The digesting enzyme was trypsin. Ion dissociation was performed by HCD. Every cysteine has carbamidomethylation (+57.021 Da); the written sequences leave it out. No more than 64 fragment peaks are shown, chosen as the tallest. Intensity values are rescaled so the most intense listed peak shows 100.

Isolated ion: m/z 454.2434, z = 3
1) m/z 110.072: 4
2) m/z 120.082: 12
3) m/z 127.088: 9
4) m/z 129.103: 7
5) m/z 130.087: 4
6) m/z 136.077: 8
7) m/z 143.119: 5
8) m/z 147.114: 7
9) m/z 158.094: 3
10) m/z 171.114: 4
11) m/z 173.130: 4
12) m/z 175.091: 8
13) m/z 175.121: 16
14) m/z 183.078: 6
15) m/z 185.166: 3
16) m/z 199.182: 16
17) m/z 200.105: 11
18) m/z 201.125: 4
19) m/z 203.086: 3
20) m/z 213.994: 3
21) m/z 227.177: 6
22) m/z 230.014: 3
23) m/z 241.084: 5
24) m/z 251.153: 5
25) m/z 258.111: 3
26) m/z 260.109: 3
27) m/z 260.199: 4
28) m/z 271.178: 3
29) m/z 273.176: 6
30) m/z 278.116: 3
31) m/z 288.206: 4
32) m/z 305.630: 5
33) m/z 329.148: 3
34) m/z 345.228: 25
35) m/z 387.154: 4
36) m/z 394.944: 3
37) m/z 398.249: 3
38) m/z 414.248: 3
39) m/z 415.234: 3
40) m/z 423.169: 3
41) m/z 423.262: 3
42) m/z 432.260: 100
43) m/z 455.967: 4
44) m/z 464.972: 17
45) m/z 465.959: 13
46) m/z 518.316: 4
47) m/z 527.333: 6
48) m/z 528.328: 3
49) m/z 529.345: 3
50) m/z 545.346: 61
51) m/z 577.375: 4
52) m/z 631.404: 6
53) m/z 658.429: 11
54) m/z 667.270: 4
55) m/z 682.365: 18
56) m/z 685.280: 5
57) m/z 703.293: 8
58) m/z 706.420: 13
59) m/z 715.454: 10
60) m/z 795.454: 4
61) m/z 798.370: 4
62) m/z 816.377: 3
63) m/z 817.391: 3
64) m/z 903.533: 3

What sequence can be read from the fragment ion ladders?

The precursor at m/z 454.2434, charge 3+, has a neutral mass of 1359.708 Da.

Take water plus a proton (19.018) as the start and read the y series from the C-terminus:
y1 175.121: +156.103 = R
y2 288.206: +113.085 = L/I
y3 345.228: +57.022 = G
y4 432.260: +87.032 = S
y5 545.346: +113.086 = L/I
y6 658.429: +113.083 = L/I
y7 715.454: +57.025 = G
y9 903.533: +188.079 = a gap (could be G + M, or S + T, in either order)
Going from the last y ion to the whole peptide (MH+): 457.18 = an unread stretch

b series, N-terminal end first, starting from the mass of a proton (1.007):
b2 200.105: +199.098 = a gap (could be A + Q, in either order)
b3 329.148: +129.043 = E
b? 703.293: +374.145 = an unread stretch
b? 816.377: +113.084 = L/I

Given the precursor mass, the b ion at 329.148 and the y ion at 903.533 break bonds that are 129.04 apart: E

Combined: [gap 199.098]EE[gap 188.079]GLLSGLR. These steps give only the mass of each gap. L is written for L/I.

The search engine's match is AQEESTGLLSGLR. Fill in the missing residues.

199.098 Da is AQ, whose residues add up to 199.096.
188.079 Da is ST, whose residues add up to 188.080.
Peptide mass: 1359.699 Da (calculated).

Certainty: almost certain
Interpreted peaks:
| m/z | ion |
|---|---|
| 432.260 | y(4) |
| 545.346 | y(5) |
| 345.228 | y(3) |
| 175.121 | y(1) |
| 199.182 | internal-LL-CO |
| 658.429 | y(6) |
| 200.105 | b(2) |
| 715.454 | y(7) |
| 703.293 | b(7) |
| 183.078 | b(2)-NH3 |
| 273.176 | y(5)²⁺ |
| 227.177 | internal-LL |
| 527.333 | y(5)-H2O |
| 685.280 | b(7)-H2O |
| 143.119 | internal-GL-CO |
| 201.125 | internal-LS |
| 173.130 | internal-LS-CO |
| 387.154 | internal-QEE |
| 288.206 | y(2) |
| 798.370 | b(8)-H2O |
| 171.114 | internal-GL |
| 816.377 | b(8) |
| 271.178 | y(2)-NH3 |
| 415.234 | y(4)-NH3 |
| 329.148 | b(3) |
| 258.111 | internal-QE |
| 414.248 | y(4)-H2O |
| 158.094 | y(1)-NH3 |
| 903.533 | y(9) |